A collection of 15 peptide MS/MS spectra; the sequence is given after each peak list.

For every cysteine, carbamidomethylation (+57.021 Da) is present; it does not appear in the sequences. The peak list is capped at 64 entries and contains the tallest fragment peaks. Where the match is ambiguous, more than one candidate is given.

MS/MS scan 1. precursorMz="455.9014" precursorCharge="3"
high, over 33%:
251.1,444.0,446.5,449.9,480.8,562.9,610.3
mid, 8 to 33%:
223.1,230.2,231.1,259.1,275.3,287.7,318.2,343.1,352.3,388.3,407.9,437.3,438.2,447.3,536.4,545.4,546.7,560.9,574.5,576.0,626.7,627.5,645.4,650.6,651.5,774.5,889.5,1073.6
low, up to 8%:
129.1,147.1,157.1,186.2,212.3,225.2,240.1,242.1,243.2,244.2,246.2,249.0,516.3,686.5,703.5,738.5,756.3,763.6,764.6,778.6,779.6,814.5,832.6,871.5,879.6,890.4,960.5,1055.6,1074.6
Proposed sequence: EFEKEEDAIKK (prob. 99%)
Formula: C60H96N14O22
Calculated monoisotopic mass: 1364.6824 Da
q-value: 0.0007
Observed mass: 1364.682 Da
Matched peaks:
- y(1)-H2O+, 129.1
- y(1)+, 147.1
- y(4)++, 230.2
- a(2)+, 249.0
- b(2)-H2O+, 259.1
- y(2)+, 275.3
- y(5)++, 287.7
- y(6)++, 352.3
- y(3)+, 388.3
- parent-H2O+++, 449.9
- y(8)++, 480.8
- b(4)-H2O+, 516.3
- y(9)-H2O++, 536.4
- y(9)++, 545.4
- b(9)++, 546.7
- y(5)+, 574.5
- b(10)++, 610.3
- y(6)+, 703.5
- y(7)+, 832.6
- y(8)+, 960.5
- b(9)-H2O+, 1073.6
- b(9)-H2O+ isotope, 1074.6

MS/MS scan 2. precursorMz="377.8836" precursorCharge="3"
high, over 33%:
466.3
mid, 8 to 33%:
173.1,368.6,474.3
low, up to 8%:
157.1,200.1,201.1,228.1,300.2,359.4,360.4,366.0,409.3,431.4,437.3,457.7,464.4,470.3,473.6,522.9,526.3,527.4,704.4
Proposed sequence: SININVDTKK (prob. 90%)
Formula: C48H86N14O17
Calculated monoisotopic mass: 1130.6295 Da
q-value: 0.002
Observed mass: 1130.629 Da
Matched peaks:
- a(2)+, 173.1
- b(2)+, 201.1
- y(7)++, 409.3
- y(8)++, 466.3
- y(4)-NH3+, 474.3
- y(9)++, 522.9
- y(6)+, 704.4

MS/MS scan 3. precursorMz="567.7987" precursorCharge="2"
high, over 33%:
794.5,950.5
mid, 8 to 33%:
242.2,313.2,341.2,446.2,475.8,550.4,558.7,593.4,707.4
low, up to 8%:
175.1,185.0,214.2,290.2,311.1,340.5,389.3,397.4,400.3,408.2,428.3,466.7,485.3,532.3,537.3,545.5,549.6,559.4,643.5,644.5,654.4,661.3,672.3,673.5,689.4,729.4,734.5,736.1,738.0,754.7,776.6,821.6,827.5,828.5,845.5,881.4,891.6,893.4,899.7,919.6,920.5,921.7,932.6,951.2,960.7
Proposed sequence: AIGVSNFGVDR (prob. 99%)
Formula: C49H79N15O16
Calculated monoisotopic mass: 1133.5829 Da
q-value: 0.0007
Observed mass: 1133.583 Da
Matched peaks:
- y(1)+, 175.1
- b(2)+, 185.0
- a(3)+, 214.2
- b(3)+, 242.2
- y(2)+, 290.2
- a(4)+, 313.2
- b(4)+, 341.2
- y(3)+, 389.3
- a(5)+, 400.3
- y(4)+, 446.2
- y(9)++, 475.8
- y(10)++, 532.3
- parent-H2O++, 558.7
- y(5)+, 593.4
- b(7)-NH3+, 672.3
- b(7)-NH3+ isotope, 673.5
- y(6)+, 707.4
- b(8)-NH3+, 729.4
- y(7)+, 794.5
- b(9)-H2O+, 827.5
- b(9)-NH3+, 828.5
- b(9)+, 845.5
- y(8)+, 893.4
- y(9)+, 950.5
- b(10)+, 960.7

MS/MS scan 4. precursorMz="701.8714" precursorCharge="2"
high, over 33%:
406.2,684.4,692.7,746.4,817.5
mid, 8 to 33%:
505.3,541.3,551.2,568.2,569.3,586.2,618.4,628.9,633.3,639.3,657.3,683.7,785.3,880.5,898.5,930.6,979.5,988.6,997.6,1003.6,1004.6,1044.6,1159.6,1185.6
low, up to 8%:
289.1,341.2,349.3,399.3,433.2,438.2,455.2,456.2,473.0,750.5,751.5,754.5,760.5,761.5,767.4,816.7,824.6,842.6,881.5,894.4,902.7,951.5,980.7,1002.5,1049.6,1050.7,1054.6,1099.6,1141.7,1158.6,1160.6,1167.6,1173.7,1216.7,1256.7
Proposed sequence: AGTENLAQIVGMAK (prob. 99%)
Formula: C59H103N17O20S
Calculated monoisotopic mass: 1401.7286 Da
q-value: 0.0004
Observed mass: 1401.728 Da
Matched peaks:
- b(4)-H2O+, 341.2
- y(3)+, 349.3
- y(4)+, 406.2
- b(5)-H2O+, 455.2
- b(5)-NH3+, 456.2
- y(5)+, 505.3
- b(6)-H2O+, 568.2
- b(6)+, 586.2
- y(6)+, 618.4
- y(12)-H2O++, 628.9
- b(7)-H2O+, 639.3
- b(7)+, 657.3
- parent-H2O++, 692.7
- y(7)+, 746.4
- b(8)-H2O+, 767.4
- b(8)+, 785.3
- y(8)+, 817.5
- b(9)-H2O+, 880.5
- b(9)+, 898.5
- y(9)+, 930.6
- b(10)-H2O+, 979.5
- b(10)+, 997.6
- y(10)+, 1044.6
- b(11)+, 1054.6
- b(12)-H2O+, 1167.6
- y(11)+, 1173.7
- b(12)+, 1185.6

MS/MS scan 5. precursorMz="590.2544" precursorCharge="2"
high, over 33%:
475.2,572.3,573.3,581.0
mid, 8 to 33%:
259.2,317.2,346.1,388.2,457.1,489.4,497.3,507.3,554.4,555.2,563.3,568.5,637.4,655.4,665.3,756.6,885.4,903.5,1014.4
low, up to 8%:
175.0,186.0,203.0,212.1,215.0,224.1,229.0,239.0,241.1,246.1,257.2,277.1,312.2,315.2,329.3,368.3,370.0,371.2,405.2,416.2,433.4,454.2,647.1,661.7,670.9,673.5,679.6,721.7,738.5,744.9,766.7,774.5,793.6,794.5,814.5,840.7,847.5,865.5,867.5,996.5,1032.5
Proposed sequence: EGKAEGTTEEE (prob. 99%)
Formula: C46H74N12O24
Calculated monoisotopic mass: 1178.4939 Da
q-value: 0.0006
Observed mass: 1178.494 Da
Matched peaks:
- y(2)-H2O+, 259.2
- y(2)+, 277.1
- b(3)+, 315.2
- b(4)-H2O+, 368.3
- y(3)-H2O+, 388.2
- b(5)-H2O+ or y(9)++, 497.3
- y(4)+, 507.3
- b(6)-H2O+, 554.4
- b(6)+, 572.3
- parent-H2O++, 581.0
- b(7)-H2O+, 655.4
- y(6)+, 665.3
- b(7)+, 673.5
- b(8)-H2O+, 756.6
- b(8)+, 774.5
- y(7)+, 794.5
- y(8)-H2O+, 847.5
- y(8)+, 865.5
- b(9)-H2O+, 885.4
- b(9)+, 903.5
- b(10)-H2O+, 1014.4

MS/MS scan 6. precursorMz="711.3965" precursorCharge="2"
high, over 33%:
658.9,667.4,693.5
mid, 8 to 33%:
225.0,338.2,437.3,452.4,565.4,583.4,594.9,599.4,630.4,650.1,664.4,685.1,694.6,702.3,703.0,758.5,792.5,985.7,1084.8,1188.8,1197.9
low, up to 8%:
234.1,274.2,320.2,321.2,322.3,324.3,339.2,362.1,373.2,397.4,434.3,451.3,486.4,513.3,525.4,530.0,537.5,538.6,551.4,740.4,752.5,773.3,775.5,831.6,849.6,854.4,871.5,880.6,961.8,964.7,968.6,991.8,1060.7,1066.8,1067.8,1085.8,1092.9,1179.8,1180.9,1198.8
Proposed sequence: SHLVNIKGPNKQS (prob. 99%)
Formula: C61H104N20O19
Calculated monoisotopic mass: 1420.7787 Da
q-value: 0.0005
Observed mass: 1420.778 Da
Matched peaks:
- b(2)+, 225.0
- y(2)+, 234.1
- b(3)-H2O+, 320.2
- b(3)-NH3+, 321.2
- b(3)+, 338.2
- b(4)+, 437.3
- b(5)+, 551.4
- b(11)++, 594.9
- y(11)++, 599.4
- y(6)+, 630.4
- b(12)++ or y(12)-H2O++, 658.9
- b(6)+, 664.4
- y(12)++, 667.4
- parent-H2O++, 702.3
- y(7)-H2O+, 740.4
- y(7)+, 758.5
- b(7)-NH3+, 775.5
- b(7)+, 792.5
- b(8)+, 849.6
- y(8)+, 871.5
- y(9)-NH3+, 968.6
- y(9)+, 985.7
- b(10)+, 1060.7
- y(10)-NH3+, 1067.8
- y(10)+, 1084.8
- y(10)+ isotope, 1085.8
- b(11)+, 1188.8
- y(11)+, 1197.9
- y(11)+ isotope, 1198.8

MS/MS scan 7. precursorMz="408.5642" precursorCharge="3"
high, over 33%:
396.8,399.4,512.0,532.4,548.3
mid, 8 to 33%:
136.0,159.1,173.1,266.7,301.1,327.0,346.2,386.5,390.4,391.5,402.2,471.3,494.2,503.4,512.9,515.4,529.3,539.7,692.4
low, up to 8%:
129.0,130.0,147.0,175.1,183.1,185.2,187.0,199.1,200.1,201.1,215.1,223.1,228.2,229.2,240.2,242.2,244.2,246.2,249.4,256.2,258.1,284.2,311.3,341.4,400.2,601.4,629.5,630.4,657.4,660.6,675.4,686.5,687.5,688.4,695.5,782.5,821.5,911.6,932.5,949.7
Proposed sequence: KAIESYWAKK (prob. 99%)
Formula: C58H90N14O15
Calculated monoisotopic mass: 1222.6710 Da
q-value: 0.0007
Observed mass: 1222.671 Da
Matched peaks:
- imm(Y), 136.0
- y(1)+, 147.0
- imm(W), 159.1
- b(2)-NH3+, 183.1
- b(2)+, 200.1
- y(4)++, 266.7
- y(3)+, 346.2
- y(6)++, 391.5
- y(4)-NH3+, 515.4
- b(5)+, 529.3
- y(4)+, 532.4
- b(9)++ or y(9)-H2O++, 539.7
- y(9)++, 548.3
- b(6)-NH3+, 675.4
- b(6)+, 692.4
- y(5)+, 695.5
- y(6)+, 782.5
- y(7)+, 911.6
- b(8)-NH3+, 932.5

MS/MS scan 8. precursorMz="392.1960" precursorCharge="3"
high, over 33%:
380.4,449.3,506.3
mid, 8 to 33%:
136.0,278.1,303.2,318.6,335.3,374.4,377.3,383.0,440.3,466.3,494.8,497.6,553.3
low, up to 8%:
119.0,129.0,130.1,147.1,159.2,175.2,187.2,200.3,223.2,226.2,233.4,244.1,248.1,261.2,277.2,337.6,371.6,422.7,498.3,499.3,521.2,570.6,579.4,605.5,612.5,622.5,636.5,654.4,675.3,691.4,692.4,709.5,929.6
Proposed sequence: YNDKTSYGVK (prob. 99%)
Formula: C52H79N13O18
Calculated monoisotopic mass: 1173.5666 Da
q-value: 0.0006
Observed mass: 1173.566 Da
Matched peaks:
- y(1)-H2O+, 129.0
- imm(Y), 136.0
- y(1)+, 147.1
- y(5)++, 277.2
- b(2)+, 278.1
- y(3)+, 303.2
- y(6)-H2O++, 318.6
- y(8)-H2O++, 440.3
- y(8)++, 449.3
- y(4)+, 466.3
- y(9)++, 506.3
- b(4)+, 521.2
- y(5)+, 553.3
- y(6)+, 654.4
- b(6)-NH3+, 692.4
- b(6)+, 709.5

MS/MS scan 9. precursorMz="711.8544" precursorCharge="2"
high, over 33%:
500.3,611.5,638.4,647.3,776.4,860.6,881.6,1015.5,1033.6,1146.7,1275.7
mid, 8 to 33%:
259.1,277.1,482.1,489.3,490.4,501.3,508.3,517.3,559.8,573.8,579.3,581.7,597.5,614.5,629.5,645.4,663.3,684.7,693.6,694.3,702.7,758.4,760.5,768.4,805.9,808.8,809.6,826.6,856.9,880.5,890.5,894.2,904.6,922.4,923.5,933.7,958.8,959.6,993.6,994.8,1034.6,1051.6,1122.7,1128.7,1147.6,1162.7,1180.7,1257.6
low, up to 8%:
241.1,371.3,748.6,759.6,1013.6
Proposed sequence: EIEQYIKELEE (prob. 99%)
Formula: C63H99N13O24
Calculated monoisotopic mass: 1421.6926 Da
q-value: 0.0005
Observed mass: 1421.694 Da
Matched peaks:
- y(2)-H2O+, 259.1
- y(2)+, 277.1
- b(4)+, 500.3
- b(8)++ or y(8)-H2O++, 517.3
- b(10)++ or y(10)-H2O++, 638.4
- b(5)-H2O+, 645.4
- y(5)+, 647.3
- b(5)+, 663.3
- a(6)+, 748.6
- b(6)-H2O+, 758.4
- b(6)-H2O+ isotope, 759.6
- y(6)+, 760.5
- b(6)+, 776.4
- b(7)+, 904.6
- y(7)+, 923.5
- b(8)-H2O+, 1015.5
- b(8)+, 1033.6
- b(8)+ isotope, 1034.6
- y(8)+, 1051.6
- b(9)-H2O+, 1128.7
- b(9)+, 1146.7
- b(9)+ isotope, 1147.6
- y(9)+, 1180.7
- b(10)-H2O+, 1257.6
- b(10)+, 1275.7

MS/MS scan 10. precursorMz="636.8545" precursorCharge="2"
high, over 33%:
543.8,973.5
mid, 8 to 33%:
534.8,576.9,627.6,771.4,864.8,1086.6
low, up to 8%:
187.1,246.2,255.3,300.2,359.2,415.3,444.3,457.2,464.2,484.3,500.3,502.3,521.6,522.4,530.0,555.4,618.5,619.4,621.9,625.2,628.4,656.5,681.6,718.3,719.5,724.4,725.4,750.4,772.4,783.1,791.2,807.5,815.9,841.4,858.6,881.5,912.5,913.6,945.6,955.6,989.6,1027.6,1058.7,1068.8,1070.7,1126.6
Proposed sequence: ITIYMKYNVK (prob. 90%)
Formula: C60H97N13O15S
Calculated monoisotopic mass: 1271.6948 Da
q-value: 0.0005
Observed mass: 1271.694 Da
Matched peaks:
- a(2)+, 187.1
- y(2)+, 246.2
- a(3)+, 300.2
- parent-H2O++, 627.6
- b(6)+, 750.4
- b(7)+, 913.6
- y(7)+, 945.6
- b(8)+, 1027.6
- y(8)+, 1058.7
- b(9)+, 1126.6

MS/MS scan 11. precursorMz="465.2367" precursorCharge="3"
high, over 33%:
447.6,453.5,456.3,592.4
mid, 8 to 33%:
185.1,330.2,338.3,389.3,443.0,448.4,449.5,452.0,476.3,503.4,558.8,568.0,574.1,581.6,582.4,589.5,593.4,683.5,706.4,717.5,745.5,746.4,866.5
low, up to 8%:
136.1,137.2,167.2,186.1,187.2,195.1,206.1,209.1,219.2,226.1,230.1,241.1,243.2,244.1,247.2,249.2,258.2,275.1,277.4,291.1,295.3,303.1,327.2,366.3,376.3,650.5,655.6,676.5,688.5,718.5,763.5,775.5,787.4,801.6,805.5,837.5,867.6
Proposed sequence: EKAYPSELSGGQK (prob. 90%)
Formula: C60H96N16O22
Calculated monoisotopic mass: 1392.6885 Da
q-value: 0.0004
Observed mass: 1392.688 Da
Matched peaks:
- imm(Y), 136.1
- y(4)+, 389.3
- y(9)-H2O++, 443.0
- y(9)++, 452.0
- y(5)+, 476.3
- b(9)++, 503.4
- y(6)+ or b(5)+, 589.5
- b(6)+, 676.5

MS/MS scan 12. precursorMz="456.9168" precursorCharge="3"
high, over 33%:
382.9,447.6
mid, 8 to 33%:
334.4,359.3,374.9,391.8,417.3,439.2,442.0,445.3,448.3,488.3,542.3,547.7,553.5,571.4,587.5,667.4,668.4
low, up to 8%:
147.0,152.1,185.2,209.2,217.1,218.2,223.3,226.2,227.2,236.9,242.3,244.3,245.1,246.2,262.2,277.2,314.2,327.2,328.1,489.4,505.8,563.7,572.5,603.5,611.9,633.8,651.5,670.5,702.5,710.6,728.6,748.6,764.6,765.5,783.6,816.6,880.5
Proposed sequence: KPTPENDDILVK (prob. 99%)
Formula: C60H101N15O21
Calculated monoisotopic mass: 1367.7296 Da
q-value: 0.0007
Observed mass: 1367.729 Da
Matched peaks:
- b(2)+, 226.2
- b(5)++, 277.2
- b(3)+, 327.2
- b(6)++, 334.4
- y(3)+, 359.3
- b(7)-H2O++, 382.9
- b(7)++, 391.8
- b(9)++, 505.8
- b(5)+ or b(10)-H2O++, 553.5
- y(5)+, 587.5
- b(6)+, 667.4
- b(6)+ isotope, 668.4
- y(6)+, 702.5
- y(7)+, 816.6

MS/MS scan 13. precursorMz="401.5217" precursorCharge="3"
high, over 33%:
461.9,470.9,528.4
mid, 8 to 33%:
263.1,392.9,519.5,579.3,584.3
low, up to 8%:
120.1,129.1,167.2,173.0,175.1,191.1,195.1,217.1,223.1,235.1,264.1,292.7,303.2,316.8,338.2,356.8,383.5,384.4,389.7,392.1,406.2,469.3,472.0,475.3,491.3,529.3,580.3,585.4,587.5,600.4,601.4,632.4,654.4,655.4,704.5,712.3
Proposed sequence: FDEVKDMYR (prob. 99%)
Formula: C53H79N13O17S
Calculated monoisotopic mass: 1201.5438 Da
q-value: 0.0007
Observed mass: 1201.543 Da
Matched peaks:
- b(2)+, 263.1
- y(2)+, 338.2
- y(5)++, 356.8
- b(3)+, 392.1
- y(6)++, 406.2
- y(7)-H2O++, 461.9
- y(3)+, 469.3
- y(7)++, 470.9
- y(8)-H2O++, 519.5
- y(8)++, 528.4
- y(4)+, 584.3
- y(4)+ isotope, 585.4

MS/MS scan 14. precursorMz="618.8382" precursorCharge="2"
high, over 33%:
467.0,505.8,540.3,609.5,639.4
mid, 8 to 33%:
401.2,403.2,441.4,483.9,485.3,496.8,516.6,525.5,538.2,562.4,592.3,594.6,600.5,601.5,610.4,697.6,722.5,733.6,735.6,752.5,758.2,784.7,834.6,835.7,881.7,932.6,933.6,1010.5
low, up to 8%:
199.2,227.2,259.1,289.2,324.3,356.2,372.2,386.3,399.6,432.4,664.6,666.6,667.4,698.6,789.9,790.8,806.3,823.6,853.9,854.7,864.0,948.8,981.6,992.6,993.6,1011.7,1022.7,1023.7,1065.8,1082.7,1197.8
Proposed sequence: ILEELVHNNR (prob. 99%)
Formula: C53H89N17O17
Calculated monoisotopic mass: 1235.6622 Da
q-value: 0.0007
Observed mass: 1235.662 Da
Matched peaks:
- a(2)+, 199.2
- b(2)+, 227.2
- y(2)+, 289.2
- b(3)+, 356.2
- y(3)-NH3+, 386.3
- y(3)+, 403.2
- y(7)++, 441.4
- b(4)+, 485.3
- y(8)-H2O++, 496.8
- y(8)++, 505.8
- y(4)+, 540.3
- y(9)++, 562.4
- parent-H2O++, 609.5
- y(5)+, 639.4
- b(6)+, 697.6
- y(6)+, 752.5
- b(7)+, 834.6
- b(7)+ isotope, 835.7
- y(7)+, 881.7
- y(8)-H2O+, 992.6
- y(8)+, 1010.5
- y(8)+ isotope, 1011.7

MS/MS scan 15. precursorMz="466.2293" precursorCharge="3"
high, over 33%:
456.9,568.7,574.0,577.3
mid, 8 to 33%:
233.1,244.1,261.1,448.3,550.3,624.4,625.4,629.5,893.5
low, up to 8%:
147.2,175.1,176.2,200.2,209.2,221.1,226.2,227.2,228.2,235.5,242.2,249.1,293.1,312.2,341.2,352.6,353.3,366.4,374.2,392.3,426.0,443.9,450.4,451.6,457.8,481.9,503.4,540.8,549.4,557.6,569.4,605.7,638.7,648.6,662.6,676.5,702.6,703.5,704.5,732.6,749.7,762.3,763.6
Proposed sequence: FLMYAHFQDPK (prob. 99%)
Formula: C67H93N15O16S
Calculated monoisotopic mass: 1395.6645 Da
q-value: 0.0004
Observed mass: 1395.666 Da
Matched peaks:
- y(2)-H2O+, 226.2
- a(2)+, 233.1
- y(2)+, 244.1
- b(2)+, 261.1
- b(3)+, 392.3
- y(8)++, 503.4
- y(9)++, 568.7
- b(9)++, 577.3
- y(10)++, 625.4

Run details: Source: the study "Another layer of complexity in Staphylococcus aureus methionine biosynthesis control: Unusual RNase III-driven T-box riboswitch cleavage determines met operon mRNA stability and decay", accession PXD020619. Sample species: Staphylococcus aureus subsp. aureus str. Newman. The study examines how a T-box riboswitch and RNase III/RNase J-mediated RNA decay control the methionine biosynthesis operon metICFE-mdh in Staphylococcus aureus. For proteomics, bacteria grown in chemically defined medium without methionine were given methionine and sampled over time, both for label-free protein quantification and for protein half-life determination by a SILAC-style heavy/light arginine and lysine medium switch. The peptides come from proteins digested with trypsin. Low-resolution MS/MS; allow 0.5 m/z on fragment masses.